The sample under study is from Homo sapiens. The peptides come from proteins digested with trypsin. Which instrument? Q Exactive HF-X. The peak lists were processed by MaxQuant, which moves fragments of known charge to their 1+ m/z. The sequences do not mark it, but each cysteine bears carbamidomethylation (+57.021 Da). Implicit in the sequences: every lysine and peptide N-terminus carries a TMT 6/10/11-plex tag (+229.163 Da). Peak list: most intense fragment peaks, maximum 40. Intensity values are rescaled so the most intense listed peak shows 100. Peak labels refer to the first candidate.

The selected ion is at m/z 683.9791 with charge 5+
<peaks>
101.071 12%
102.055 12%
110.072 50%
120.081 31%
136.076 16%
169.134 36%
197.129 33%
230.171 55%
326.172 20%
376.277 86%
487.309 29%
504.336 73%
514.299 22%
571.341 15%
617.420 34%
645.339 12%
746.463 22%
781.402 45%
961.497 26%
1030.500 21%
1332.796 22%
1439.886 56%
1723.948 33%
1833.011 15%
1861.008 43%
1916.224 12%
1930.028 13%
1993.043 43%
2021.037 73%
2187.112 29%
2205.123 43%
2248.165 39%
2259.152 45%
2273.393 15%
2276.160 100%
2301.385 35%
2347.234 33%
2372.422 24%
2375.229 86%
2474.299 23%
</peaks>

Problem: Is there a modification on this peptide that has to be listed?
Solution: No, none to report.

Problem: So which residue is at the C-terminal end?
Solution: K, lysine.

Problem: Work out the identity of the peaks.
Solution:
376.28  y1 +K
504.34  y2 +Q
617.42  y3 +L
746.46  y4 +E
571.34  b4
961.50  b7 +FQD
1723.95  b11
1861.01  b12 +H
2021.04  b13 +C
2205.12  b15 +PS
2276.16  b16 +A
2375.23  b17 +V
2474.30  b18 +V
487.31  y2-NH3
2187.11  b15-H2O
2259.15  b16-NH3
1833.01  a12
1993.04  a13
2248.17  a16
2347.23  a17
169.13  internal-VP-CO
197.13  internal-VP
326.17  internal-PVE
101.07  immonium Q
102.06  immonium E
110.07  immonium H
120.08  immonium F
136.08  immonium Y
230.17  tag ion

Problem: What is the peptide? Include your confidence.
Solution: GVQGFQDYIEKHCPSAVVPVELQK
Match confidence: confident